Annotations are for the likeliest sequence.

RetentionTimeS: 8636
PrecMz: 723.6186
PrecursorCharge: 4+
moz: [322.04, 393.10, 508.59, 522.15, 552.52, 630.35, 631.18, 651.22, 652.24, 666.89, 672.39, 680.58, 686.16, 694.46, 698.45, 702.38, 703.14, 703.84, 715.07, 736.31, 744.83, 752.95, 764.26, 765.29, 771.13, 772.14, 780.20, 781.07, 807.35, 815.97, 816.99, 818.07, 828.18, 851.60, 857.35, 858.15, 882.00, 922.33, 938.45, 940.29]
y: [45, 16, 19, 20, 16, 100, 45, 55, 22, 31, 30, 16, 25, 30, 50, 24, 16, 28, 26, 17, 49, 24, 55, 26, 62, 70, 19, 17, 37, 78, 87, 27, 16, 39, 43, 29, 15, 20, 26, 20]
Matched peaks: y2 (322.04) | y3 (393.10) | y4 (522.15) | y5 (651.22) | y6 (764.26) | y8 (922.33) | y12²⁺ (666.89) | y13²⁺ (702.38) | y14²⁺ (752.95) | y16²⁺ (816.99) | y18²⁺ (938.45) | b4 (672.39) | b13²⁺ (744.83) | b15²⁺ (815.97) | y5 13C (652.24) | y6 13C (765.29)
Call: (tmt)-LSLESEGANEGATAAPELSALEEAFR [99%]
PTMs: a TMT 6/10/11-plex tag on the N-terminus
Theoretical neutral mass: 2890.4399 Da
Precursor mass error: +1.9 ppm
Share of listed intensity explained: 44%
Bond coverage: 13 of 25
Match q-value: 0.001
Source protein: Tubulin polymerization-promoting protein (Tppp, Q7TQD2)
Species: Mus musculus
Precursor neutral mass: 2890.445 Da
Residues whose order the peaks leave open: L1-E4, S5-A8, N9-E10, G11-A12, P16-L18, S19-A20, F25-R26

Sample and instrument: The study covers Homo sapiens and Mus musculus. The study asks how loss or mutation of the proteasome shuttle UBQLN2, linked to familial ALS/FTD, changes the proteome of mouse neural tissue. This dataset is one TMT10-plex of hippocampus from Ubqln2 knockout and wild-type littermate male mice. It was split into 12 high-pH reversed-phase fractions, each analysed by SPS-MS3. Recorded for this sample: material: hippocampus; tmt channels: Ubqln2 knockout and wild type littermates mixed; method: TMT10-plex SPS-MS3, Orbitrap Fusion; fraction: 12. The proteins were cleaved with trypsin. The peptide ions were fragmented by CID. MS2 resolution: low (0.5 m/z tolerance).